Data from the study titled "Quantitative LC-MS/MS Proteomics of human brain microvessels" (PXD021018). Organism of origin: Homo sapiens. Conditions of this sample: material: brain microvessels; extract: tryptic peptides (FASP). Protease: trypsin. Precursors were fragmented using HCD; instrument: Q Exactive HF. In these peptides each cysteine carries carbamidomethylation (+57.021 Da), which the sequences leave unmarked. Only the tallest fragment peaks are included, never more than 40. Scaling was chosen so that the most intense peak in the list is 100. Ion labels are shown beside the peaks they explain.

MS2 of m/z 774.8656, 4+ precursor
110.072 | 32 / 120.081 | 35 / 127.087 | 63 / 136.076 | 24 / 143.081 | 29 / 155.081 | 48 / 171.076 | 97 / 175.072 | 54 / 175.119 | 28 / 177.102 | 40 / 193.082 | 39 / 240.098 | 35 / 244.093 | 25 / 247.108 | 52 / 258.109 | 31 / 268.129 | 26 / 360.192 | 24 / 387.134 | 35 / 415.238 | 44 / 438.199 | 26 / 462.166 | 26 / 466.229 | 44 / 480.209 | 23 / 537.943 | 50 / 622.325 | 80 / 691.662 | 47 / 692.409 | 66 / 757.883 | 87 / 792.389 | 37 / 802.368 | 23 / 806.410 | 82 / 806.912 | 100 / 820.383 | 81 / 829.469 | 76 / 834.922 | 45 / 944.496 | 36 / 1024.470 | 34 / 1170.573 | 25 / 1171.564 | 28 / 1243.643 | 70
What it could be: no confident match
Precursor neutral mass: 3095.433 Da